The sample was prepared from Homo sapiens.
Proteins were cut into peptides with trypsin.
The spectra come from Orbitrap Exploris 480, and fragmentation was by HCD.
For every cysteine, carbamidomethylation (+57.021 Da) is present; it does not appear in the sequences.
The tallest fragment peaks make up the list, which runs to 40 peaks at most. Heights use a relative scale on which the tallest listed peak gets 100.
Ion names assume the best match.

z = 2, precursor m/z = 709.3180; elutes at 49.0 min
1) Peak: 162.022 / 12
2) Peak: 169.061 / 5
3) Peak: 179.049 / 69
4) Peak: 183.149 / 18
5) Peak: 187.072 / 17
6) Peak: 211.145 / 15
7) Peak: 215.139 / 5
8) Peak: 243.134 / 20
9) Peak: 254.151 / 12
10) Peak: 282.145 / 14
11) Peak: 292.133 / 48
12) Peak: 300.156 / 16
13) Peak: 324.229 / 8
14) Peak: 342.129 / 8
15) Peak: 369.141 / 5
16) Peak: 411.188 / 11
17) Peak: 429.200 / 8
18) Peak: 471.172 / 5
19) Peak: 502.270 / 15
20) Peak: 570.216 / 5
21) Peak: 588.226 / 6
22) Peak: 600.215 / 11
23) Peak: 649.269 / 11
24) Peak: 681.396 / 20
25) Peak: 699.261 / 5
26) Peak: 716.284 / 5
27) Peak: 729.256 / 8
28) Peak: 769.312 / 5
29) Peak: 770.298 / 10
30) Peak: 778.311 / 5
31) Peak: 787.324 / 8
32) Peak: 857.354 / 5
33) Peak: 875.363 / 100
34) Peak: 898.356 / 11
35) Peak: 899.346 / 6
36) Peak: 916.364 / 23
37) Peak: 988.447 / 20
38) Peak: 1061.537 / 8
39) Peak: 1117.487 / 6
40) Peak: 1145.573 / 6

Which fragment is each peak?
y1+ = 179.049, y2+ = 292.133, y4+ = 502.270, b6+ = 588.226, b7+ = 716.284, b8+ = 787.324, b9+ = 916.364, b2-NH3+ = 169.061, b4-NH3+ = 369.141, b6-H2O+ = 570.216, b7-NH3+ = 699.261, b8-H2O+ = 769.312, b8-NH3+ = 770.298, b9-H2O+ = 898.356, b9-NH3+ = 899.346, int(PII) = 324.229

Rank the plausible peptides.
QGAESDQAEPIIC
Probability: 0.99
Also possible: none close

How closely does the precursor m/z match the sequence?
Expected m/z 709.3168; deviation +1.6 ppm.

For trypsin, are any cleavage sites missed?
No, none.

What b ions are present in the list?
b6, b7, b8 and b9.

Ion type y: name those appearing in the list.
y1, y2 and y4.